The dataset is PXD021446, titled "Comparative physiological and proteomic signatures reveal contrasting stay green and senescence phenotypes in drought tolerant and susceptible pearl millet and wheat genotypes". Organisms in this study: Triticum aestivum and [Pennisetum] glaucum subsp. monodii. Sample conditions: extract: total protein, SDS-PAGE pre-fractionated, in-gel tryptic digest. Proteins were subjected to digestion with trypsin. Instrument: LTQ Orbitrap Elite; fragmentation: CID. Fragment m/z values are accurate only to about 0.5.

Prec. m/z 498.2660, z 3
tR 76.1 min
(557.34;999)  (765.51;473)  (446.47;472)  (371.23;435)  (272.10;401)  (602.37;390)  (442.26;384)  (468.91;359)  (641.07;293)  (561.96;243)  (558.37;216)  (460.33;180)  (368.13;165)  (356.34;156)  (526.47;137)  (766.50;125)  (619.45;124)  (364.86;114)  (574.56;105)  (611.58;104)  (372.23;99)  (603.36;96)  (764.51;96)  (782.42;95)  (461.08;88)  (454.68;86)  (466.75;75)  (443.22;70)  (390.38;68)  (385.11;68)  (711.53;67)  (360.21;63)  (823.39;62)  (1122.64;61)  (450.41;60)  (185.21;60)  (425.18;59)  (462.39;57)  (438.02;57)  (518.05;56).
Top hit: IVM(ox)ELYK(carb)DAVPR
Posterior probability: 0.90
Alternative assignments: none
Elemental formula: C66H109N17O20S | Theoretical neutral mass: 1491.7756 Da | Matched intensity: 77% | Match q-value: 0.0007 | Neutral mass: 1491.776 Da | Order not fixed by the main ion series: I1-V2, E4-L5, P11-R12
Peaks accounted for: a(2) = 185.21, y(2) = 272.10, b(3) = 360.21, y(6)++ = 364.86, y(3) = 371.23, y(3) 13C = 372.23, y(4)-NH3 = 425.18, y(4) = 442.26, y(4) 13C = 443.22, y(7)++ = 446.47, b(7)++ = 468.91, b(8)++ = 526.47, y(5) = 557.34, y(5) 13C = 558.37, b(9)++ = 561.96, b(5) = 602.37, b(5) 13C = 603.36, b(10)++ = 611.58, y(10)++ = 641.07, b(6) = 765.51, b(6) 13C = 766.50, b(9) = 1122.64